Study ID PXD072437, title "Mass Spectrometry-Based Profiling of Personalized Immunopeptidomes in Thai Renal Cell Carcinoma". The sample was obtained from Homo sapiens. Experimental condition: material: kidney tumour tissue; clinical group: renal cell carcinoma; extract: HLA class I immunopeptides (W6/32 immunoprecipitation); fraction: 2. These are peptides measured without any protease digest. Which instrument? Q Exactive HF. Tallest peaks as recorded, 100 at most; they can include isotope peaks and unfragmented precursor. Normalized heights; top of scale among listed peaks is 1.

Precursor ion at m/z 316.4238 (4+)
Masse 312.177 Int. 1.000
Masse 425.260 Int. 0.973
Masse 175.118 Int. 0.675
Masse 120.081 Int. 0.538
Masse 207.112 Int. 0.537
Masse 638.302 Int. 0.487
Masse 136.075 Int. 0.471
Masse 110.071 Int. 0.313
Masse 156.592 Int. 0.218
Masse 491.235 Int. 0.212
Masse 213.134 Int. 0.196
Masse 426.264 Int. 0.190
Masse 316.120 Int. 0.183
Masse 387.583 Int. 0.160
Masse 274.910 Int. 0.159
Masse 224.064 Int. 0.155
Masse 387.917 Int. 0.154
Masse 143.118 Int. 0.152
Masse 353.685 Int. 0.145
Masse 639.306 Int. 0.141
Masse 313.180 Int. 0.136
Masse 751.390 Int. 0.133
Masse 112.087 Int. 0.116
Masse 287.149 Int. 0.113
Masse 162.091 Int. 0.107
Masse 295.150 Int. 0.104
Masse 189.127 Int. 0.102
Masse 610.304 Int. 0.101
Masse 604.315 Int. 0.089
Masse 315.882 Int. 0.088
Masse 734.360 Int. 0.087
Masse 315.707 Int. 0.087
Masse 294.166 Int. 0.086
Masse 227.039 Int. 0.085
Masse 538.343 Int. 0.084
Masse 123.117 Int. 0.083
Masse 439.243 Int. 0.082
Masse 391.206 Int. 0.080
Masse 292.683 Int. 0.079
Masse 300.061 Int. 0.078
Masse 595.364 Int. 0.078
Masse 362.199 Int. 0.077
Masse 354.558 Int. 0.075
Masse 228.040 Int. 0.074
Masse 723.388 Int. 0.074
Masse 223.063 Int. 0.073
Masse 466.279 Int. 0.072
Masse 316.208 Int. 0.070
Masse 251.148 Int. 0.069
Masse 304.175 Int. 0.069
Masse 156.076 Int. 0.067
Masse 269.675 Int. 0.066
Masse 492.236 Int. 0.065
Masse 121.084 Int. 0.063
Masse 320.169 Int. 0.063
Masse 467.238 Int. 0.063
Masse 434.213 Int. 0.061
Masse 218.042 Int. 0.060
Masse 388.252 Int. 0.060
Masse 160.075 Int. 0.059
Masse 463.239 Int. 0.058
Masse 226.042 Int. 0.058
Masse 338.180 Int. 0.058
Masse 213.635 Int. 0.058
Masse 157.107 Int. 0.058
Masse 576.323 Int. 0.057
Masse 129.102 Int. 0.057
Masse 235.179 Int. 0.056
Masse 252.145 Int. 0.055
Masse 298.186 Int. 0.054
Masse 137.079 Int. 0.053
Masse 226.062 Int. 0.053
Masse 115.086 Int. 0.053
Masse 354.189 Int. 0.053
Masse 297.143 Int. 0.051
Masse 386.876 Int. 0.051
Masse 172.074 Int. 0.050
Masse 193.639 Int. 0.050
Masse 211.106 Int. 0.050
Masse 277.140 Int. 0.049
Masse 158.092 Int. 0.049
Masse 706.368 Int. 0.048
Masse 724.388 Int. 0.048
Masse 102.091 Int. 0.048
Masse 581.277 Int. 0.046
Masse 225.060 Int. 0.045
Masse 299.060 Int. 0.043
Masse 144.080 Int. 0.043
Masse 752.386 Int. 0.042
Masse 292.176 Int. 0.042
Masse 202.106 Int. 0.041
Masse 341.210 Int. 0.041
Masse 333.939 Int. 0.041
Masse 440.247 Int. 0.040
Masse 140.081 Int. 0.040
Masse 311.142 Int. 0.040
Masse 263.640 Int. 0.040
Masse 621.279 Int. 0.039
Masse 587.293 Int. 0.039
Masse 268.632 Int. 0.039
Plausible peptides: {"SFRYNGLIHR": "confident"}
Modified residues: none
Matched intensity: 56%
Protein: Large ribosomal subunit protein eL28 (RPL28, P46779)
Measured neutral mass: 1261.666 Da
Stretches of unproven order: S1-R3, Y4-N5
Identified fragments:
  110.07 imm H
  112.09 imm R-17
  120.08 imm F
  121.08 imm F isotope
  136.08 imm Y
  137.08 imm Y isotope
  156.59 y2(2+)
  157.11 y1-18
  158.09 y1-17
  175.12 y1
  207.11 a2
  213.13 y3(2+)
  213.64 y3(2+) isotope
  251.15 internal IH
  268.63 b4-18(2+)
  269.68 y4(2+)
  292.18 internal RY-28
  294.17 y2-18
  295.15 y2-17
  298.19 y5(2+)
  304.18 internal FR
  312.18 y2
  313.18 y2 isotope
  320.17 internal RY
  391.21 b3
  425.26 y3
  426.26 y3 isotope
  434.21 internal RYN
  467.24 internal FRY
  491.24 internal RYNG
  492.24 internal RYNG isotope
  538.34 y4
  581.28 internal FRYN
  595.36 y5